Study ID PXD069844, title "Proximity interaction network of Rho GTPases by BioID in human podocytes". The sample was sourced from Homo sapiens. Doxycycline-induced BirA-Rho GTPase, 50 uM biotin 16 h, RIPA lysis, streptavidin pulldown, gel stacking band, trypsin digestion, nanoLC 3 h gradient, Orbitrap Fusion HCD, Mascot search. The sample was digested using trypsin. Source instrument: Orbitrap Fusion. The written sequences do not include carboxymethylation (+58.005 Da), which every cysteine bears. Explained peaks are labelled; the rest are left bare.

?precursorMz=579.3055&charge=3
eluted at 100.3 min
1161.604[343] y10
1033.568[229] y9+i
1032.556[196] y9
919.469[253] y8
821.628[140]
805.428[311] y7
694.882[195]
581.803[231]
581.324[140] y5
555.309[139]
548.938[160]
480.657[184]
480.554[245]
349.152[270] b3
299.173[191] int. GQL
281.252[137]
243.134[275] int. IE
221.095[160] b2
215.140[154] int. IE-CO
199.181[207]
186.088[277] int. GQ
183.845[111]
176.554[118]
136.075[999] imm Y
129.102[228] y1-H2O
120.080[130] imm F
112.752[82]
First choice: YGQLIEINSHSLFSK 99%
Calculated mass: 1734.8941 Da | Precursor error: +0.3 ppm | Share of listed intensity explained: 68% | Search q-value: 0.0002 | Species: Homo sapiens | Precursor neutral mass: 1734.895 Da